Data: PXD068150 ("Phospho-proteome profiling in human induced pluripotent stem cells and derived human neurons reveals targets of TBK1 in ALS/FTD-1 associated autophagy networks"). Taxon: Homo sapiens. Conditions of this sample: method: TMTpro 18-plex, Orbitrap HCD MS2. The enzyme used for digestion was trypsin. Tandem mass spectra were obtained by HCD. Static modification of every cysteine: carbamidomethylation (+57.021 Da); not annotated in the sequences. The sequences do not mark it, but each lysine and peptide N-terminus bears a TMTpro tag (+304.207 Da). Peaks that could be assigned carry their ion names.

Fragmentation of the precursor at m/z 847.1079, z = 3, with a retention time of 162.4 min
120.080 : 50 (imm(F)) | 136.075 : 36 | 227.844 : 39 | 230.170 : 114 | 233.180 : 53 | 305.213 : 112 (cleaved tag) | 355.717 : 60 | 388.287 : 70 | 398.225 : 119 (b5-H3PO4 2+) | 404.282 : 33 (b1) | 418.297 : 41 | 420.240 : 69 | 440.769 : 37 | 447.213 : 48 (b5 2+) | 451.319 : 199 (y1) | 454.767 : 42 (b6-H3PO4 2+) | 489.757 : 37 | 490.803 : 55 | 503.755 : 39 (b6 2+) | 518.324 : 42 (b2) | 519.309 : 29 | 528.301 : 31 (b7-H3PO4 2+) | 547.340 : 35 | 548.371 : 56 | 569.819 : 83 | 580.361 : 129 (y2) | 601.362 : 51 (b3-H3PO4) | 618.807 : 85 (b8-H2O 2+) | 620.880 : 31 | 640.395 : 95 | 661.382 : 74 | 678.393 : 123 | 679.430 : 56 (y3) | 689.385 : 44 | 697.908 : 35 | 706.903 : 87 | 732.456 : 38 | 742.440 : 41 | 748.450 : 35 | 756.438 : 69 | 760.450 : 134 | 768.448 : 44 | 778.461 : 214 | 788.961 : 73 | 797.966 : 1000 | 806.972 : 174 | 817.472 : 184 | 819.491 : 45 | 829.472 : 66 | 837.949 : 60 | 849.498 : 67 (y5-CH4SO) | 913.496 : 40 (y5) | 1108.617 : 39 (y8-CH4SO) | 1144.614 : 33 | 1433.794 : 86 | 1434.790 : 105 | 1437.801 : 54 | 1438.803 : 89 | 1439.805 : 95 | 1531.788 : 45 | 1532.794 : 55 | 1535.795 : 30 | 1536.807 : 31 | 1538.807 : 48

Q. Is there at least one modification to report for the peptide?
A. Yes: phosphorylation on T3 and oxidation on M14.

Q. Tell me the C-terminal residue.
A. K = lysine.

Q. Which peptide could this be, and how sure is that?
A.
1. VNT[Phospho]HGIFTISTASM[Oxidation]VEK (prob. 0.99)

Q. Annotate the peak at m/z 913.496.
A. m/z 913.496: y5, the last 5 residues (SMVEK), charge 1+.

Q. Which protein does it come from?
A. Heat shock protein 105 kDa (HSPH1, Q92598), residues 484 to 500.